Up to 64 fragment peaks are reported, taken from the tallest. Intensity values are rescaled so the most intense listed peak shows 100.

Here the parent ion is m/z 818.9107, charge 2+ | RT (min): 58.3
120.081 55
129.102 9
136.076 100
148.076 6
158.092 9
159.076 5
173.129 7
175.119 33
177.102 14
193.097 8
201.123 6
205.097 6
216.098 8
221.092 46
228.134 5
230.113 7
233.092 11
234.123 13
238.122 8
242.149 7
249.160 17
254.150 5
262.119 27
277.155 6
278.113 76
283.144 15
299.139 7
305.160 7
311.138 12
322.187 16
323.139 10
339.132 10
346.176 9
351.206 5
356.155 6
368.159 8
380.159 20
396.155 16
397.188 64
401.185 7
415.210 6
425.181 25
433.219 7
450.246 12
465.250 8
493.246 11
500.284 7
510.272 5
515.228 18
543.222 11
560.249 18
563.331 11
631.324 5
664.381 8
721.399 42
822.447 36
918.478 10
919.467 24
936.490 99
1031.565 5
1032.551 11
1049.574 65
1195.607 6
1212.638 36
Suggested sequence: YGGFYINTGTLQFR (99%)
PTMs: none
Elemental formula: C77H109N19O21
Monoisotopic mass: 1635.8045 Da
Precursor error: +1.4 ppm
Explained intensity: 79%
Backbone bonds with an ion: 12 of 13
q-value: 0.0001
Source protein: Ubinuclein-2 (UBN2, Q6ZU65)
Species: Homo sapiens
Neutral mass: 1635.807 Da
Annotated peaks:
136.08  immonium Y
936.49  y8
278.11  b3
1049.57  y9
397.19  a4
120.08  immonium F
221.09  b2
721.40  y6
1212.64  y10
822.45  y7
175.12  y1
262.12  internal GGF
425.18  b4
919.47  y8-NH3
249.16  internal YI-CO
322.19  y2
283.14  internal FY-CO
177.10  internal GF-CO
311.14  internal FY
450.25  y3
1032.55  y9-NH3
563.33  y4
918.48  y8-H2O
158.09  y1-NH3
193.10  a2
368.16  internal GFY
216.10  internal NT
664.38  y5
305.16  y2-NH3
433.22  y3-NH3
242.15  internal LQ
205.10  internal GF
1195.61  y10-NH3
277.16  internal YI
159.08  internal TG
228.13  internal IN
1031.57  y9-H2O

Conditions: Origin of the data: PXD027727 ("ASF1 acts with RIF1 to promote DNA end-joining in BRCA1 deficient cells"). The sample is from Homo sapiens. Experimental condition: strain: HEK293T; material: cells; genotype: overexpression of SFB-tagged ASF1B; treatment: bait: SFB-ASF1B; extract: tandem affinity purification. Proteolysis: trypsin. Instrument: Q Exactive HF (fragmentation by HCD).